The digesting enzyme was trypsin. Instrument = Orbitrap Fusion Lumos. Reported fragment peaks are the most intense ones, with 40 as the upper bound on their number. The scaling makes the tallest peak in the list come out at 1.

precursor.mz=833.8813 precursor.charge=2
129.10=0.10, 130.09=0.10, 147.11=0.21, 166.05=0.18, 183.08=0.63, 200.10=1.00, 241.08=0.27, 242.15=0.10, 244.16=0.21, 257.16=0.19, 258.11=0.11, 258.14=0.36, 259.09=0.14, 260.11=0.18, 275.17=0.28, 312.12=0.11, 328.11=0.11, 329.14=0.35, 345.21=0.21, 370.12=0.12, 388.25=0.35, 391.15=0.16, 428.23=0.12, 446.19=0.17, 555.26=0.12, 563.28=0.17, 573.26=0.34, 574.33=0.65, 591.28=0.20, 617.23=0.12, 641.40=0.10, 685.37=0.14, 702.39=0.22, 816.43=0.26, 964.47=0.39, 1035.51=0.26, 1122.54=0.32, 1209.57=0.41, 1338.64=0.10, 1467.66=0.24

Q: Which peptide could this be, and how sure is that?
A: AQEESSAMMQWLQK
Estimated confidence: 0.99

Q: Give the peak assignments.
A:
- b2, 200.10
- y4, 574.33
- b2-NH3, 183.08
- y10, 1209.57
- y7, 964.47
- y2-NH3, 258.14
- y3, 388.25
- b3, 329.14
- y9, 1122.54
- y2, 275.17
- int EE-H2O, 241.08
- y8, 1035.51
- y12, 1467.66
- y5, 702.39
- y1, 147.11
- y2-H2O, 257.16
- int MQ, 260.11
- int MQW, 446.19
- int MMQ, 391.15
- y5-NH3, 685.37
- int EE, 259.09
- int QWL, 428.23
- int QE, 258.11
- b3-NH3, 312.12
- int LQ, 242.15
- y1-NH3, 130.09
- y1-H2O, 129.10